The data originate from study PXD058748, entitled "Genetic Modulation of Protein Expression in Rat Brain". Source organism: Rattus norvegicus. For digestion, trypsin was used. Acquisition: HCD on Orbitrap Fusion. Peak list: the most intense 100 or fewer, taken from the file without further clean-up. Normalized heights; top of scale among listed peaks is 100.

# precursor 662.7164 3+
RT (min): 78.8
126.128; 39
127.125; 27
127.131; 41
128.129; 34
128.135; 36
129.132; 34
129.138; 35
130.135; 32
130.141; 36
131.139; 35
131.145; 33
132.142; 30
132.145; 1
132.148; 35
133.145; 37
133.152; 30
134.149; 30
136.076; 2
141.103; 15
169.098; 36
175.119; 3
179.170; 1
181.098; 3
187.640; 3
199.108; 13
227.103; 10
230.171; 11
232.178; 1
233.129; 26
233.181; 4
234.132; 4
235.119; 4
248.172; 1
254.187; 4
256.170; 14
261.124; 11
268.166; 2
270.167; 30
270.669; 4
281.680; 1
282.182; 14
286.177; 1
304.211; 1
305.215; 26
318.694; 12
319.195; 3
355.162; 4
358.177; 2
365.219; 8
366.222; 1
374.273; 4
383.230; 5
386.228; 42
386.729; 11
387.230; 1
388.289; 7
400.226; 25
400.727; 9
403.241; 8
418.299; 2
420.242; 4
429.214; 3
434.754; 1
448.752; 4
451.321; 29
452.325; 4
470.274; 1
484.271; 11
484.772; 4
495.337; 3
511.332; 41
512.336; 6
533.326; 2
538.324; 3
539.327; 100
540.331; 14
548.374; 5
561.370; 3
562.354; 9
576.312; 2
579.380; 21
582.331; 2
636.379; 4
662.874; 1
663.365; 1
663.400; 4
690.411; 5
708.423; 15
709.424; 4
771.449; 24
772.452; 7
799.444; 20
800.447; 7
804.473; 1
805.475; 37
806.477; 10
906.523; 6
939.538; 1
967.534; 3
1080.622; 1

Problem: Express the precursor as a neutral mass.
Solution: Multiplying (m/z − 1.00728) by 3 gives a neutral mass of 1985.127 Da.

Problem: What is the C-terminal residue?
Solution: K, that is, lysine.

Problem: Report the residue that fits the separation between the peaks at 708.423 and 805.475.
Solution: The peaks are 97.052 apart, matching proline (P) with residue mass 97.053.

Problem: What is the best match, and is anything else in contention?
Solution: (tmtpro)-PHPYPALTPEQK(tmtpro) 0.99

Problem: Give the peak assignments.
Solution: [(126.128, "reporter ion"), (127.125, "reporter ion"), (127.131, "reporter ion"), (128.129, "reporter ion"), (128.135, "reporter ion"), (129.132, "reporter ion"), (129.138, "reporter ion"), (130.135, "reporter ion"), (130.141, "reporter ion"), (131.139, "reporter ion"), (131.145, "reporter ion"), (132.142, "reporter ion"), (132.145, "reporter ion"), (132.148, "reporter ion"), (133.145, "reporter ion"), (133.152, "reporter ion"), (134.149, "reporter ion"), (136.076, "imm. Y"), (141.103, "PA-CO internal"), (169.098, "PA internal"), (181.098, "TP-H2O internal"), (199.108, "TP internal"), (227.103, "PE internal"), (233.129, "PY-CO internal"), (234.132, "PY-CO internal M+1"), (235.119, "HP internal"), (261.124, "PY internal"), (268.166, "ALT-H2O internal"), (270.167, "b2(2+)"), (270.669, "b2(2+) M+1"), (281.680, "y2-NH3(2+)"), (282.182, "PAL internal"), (286.177, "ALT internal"), (305.215, "cleaved tag"), (318.694, "b3(2+)"), (319.195, "b3(2+) M+1"), (355.162, "PEQ internal"), (358.177, "PYP internal"), (374.273, "a1"), (383.230, "PALT internal"), (400.226, "b4(2+)"), (400.727, "b4(2+) M+1"), (403.241, "y4(2+)"), (429.214, "PYPA internal"), (448.752, "b5(2+)"), (451.321, "y1"), (452.325, "y1 M+1"), (484.271, "b6(2+)"), (484.772, "b6(2+) M+1"), (511.332, "a2"), (512.336, "a2 M+1"), (539.327, "b2"), (540.331, "b2 M+1"), (561.370, "y2-H2O"), (562.354, "y2-NH3"), (579.380, "y2"), (582.331, "b8-H2O(2+)"), (636.379, "b3"), (690.411, "y3-H2O"), (708.423, "y3"), (709.424, "y3 M+1"), (771.449, "a4"), (772.452, "a4 M+1"), (799.444, "b4"), (800.447, "b4 M+1"), (805.475, "y4"), (806.477, "y4 M+1"), (906.523, "y5"), (939.538, "a6"), (967.534, "b6"), (1080.622, "b7")]

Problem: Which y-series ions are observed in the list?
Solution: y1, y2, y3, y4 and y5.

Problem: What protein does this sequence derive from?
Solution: Fructose-bisphosphate aldolase A (Aldoa, P05065), residues 2 to 13 (shared; other genes: 1).